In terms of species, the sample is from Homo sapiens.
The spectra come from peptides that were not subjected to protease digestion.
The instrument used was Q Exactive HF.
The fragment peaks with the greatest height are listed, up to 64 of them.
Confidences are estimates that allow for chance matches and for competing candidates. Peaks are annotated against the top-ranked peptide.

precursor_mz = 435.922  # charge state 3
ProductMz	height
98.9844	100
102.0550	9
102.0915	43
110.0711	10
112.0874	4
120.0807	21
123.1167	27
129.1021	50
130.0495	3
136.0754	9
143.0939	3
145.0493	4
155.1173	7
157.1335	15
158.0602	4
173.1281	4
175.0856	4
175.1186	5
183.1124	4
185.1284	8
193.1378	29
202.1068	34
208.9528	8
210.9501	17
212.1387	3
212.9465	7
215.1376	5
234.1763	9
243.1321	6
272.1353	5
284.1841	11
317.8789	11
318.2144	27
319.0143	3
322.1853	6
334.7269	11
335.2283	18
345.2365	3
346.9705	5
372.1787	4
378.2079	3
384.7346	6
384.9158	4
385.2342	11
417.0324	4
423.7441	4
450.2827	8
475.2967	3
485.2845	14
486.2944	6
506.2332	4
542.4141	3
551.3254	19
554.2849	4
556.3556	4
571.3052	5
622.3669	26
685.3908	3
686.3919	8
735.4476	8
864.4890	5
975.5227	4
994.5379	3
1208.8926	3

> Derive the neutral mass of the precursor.
Mass (neutral) 1304.744 Da, computed as (m/z − 1.00728) × 3.

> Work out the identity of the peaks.
322.1853 -> y2, 450.2827 -> y3, 551.3254 -> y4, 622.3669 -> y5, 735.4476 -> y6, 864.4890 -> y7, 571.3052 -> b5, 423.7441 -> y7-H2O++, 975.5227 -> y8-H2O, 183.1124 -> b2-NH3, 102.0550 -> imm(E), 112.0874 -> imm(R-NH3), 120.0807 -> imm(F)

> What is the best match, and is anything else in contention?
KALEELATKRF (99%)